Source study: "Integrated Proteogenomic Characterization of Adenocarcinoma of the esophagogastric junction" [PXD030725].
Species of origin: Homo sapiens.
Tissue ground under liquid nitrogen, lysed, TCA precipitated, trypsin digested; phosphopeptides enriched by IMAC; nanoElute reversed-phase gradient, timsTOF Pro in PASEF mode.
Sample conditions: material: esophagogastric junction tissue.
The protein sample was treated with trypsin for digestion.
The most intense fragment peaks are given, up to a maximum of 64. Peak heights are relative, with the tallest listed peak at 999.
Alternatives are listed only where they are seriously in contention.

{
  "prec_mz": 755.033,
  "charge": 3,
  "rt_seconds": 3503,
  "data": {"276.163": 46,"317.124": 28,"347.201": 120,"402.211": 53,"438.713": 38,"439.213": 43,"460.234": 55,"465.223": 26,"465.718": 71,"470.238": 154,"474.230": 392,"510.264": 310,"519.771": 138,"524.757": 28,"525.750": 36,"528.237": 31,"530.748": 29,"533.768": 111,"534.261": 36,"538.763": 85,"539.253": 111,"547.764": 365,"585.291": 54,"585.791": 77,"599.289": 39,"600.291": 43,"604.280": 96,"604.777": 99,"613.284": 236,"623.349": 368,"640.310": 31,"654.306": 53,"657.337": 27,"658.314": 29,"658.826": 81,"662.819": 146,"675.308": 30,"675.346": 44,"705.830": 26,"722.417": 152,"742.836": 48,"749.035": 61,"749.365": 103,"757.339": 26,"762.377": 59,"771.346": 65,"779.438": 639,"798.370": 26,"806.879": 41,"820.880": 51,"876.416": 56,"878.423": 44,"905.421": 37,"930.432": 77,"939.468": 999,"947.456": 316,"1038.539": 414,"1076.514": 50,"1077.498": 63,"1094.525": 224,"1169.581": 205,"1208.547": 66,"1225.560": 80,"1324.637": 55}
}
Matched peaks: 276.16 y2 +TR, 347.20 y3 +A, 510.26 y4 +Y, 623.35 y5 +L, 722.42 y6 +V, 779.44 y7 +G, 939.47 y8 +C(cam), 470.24 y8++, 1038.54 y9 +V, 519.77 y9++, 1169.58 y10 +M, 585.29 y10++, 658.83 y11++ +F, 675.35 b6, 762.38 b7 +S, 876.42 b8 +N, 438.71 b8++, 947.46 b9 +A, 474.23 b9++, 1094.53 b10 +F, 547.76 b10++, 1225.56 b11 +M, 613.28 b11++, 1324.64 b12 +V, 662.82 b12++, 742.84 b13++ +C(cam), 771.35 b14++ +G, 820.88 b15++ +V, 402.21 b3-H2O, 657.34 b6-H2O, 658.31 b6-NH3, 930.43 b9-NH3, 465.22 b9-H2O++, 465.72 b9-NH3++, 1076.51 b10-H2O, 1077.50 b10-NH3, 538.76 b10-H2O++, 539.25 b10-NH3++, 1208.55 b11-NH3, 604.28 b11-H2O++, 604.78 b11-NH3++, 654.31 b12-NH3++, 749.04 parent-H2O+++, 749.37 parent-NH3+++, 528.24 int(PSASNA), 439.21 b8++ 13C, 585.79 y10++ 13C
Peptide: QYKPSASNAFMVC(cam)GVLYATR
Chance of being right: 99%
Calculated mass: 2262.0925 Da | Bond coverage: 13 of 19 | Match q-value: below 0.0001 | Measured neutral mass: 2262.077 Da